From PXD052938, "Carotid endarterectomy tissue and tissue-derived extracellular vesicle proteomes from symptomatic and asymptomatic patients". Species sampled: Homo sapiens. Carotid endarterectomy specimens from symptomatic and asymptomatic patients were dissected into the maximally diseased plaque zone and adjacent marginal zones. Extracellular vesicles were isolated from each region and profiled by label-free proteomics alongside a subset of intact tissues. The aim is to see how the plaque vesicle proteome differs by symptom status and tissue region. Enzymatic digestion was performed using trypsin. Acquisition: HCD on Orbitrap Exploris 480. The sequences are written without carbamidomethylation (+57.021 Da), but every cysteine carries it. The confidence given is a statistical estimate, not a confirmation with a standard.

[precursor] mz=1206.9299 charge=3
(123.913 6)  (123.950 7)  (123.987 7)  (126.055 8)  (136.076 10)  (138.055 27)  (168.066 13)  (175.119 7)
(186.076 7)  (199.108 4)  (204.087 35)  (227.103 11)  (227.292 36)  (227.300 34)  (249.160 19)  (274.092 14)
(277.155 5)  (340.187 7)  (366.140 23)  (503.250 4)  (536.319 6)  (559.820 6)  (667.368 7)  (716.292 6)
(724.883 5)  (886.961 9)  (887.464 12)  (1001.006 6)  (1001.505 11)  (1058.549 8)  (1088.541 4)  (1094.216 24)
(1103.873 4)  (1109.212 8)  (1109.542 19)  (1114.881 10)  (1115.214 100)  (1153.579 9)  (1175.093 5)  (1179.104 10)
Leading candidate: YLPEIM[Oxidation]NDGLTNQINNPEVDVDITRPDTFIR (0.60)
Matched peaks:
175.119 → y1
536.319 → y4
559.820 → y9^2
886.961 → y15^2
1001.006 → y17^2
1114.881 → y29^3
277.155 → b2
503.250 → b4
249.160 → a2
136.076 → imm. Y
887.464 → y15^2 13C
1001.505 → y17^2 13C